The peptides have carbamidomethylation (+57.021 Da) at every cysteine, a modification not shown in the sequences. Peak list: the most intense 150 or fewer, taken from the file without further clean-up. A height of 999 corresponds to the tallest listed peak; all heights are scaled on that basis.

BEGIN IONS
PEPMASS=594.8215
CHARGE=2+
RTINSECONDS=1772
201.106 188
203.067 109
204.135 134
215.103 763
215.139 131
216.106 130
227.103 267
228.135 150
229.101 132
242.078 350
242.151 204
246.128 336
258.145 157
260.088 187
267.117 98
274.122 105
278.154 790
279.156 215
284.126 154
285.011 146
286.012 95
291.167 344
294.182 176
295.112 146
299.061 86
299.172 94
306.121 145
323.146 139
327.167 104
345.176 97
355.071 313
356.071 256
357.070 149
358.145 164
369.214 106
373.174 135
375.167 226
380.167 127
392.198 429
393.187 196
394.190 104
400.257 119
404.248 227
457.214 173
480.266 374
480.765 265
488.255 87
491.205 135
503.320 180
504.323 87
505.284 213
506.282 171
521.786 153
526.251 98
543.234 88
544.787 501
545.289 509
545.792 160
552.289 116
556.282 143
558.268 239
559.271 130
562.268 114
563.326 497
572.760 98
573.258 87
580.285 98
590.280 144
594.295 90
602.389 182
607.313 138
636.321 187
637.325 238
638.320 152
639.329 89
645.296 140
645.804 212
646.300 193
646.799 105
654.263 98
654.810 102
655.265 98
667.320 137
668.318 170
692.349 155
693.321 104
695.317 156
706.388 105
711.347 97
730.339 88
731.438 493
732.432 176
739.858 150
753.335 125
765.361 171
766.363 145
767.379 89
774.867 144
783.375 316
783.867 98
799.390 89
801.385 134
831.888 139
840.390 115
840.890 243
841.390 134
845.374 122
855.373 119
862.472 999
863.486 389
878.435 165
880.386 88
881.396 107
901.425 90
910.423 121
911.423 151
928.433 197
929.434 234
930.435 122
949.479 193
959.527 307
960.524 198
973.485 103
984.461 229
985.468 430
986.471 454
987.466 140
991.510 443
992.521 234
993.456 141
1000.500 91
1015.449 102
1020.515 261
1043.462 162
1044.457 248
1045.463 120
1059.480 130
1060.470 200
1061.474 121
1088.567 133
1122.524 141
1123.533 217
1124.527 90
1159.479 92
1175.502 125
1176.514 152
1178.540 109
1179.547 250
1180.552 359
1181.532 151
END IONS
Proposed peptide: AGTPMEVVISGK (prob. 0.99)
Chemical formula: C51H89N13O17S; Monoisotopic mass: 1187.6220 Da; Bonds covered: 8 of 11; Protein: Defense protein Hdd11 (LOC113516725, A0ABM3N2R1); Residues: 57-68; Neutral mass: 1187.628 Da; Residues whose order the peaks leave open: A1-T3, G11-K12
Peak annotations: 862.47 y8, 731.44 y7, 480.27 y9^2, 291.17 y3, 959.53 y9, 480.77 y9^2 isotope, 404.25 y4, 960.52 y9 isotope, 602.39 y6, 503.32 y5, 521.79 y10-H2O^2, 204.14 y2, 327.17 b4, 299.17 a4, 767.38 b8-H2O, 504.32 y5 isotope

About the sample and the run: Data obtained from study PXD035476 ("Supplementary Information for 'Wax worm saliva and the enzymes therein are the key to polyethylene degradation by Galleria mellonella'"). Source species: Galleria mellonella. The study asks whether wax worm (Galleria mellonella larva) saliva and its enzymes oxidize and depolymerize polyethylene. Saliva proteins were profiled by shotgun proteomics, and fractions from size exclusion and ion exchange chromatography were analysed to narrow down candidate oxidases. The sample: material: saliva; time: larva; medium: beeswax. Protease used: trypsin. The experiment used Q Exactive HF as its mass spectrometer.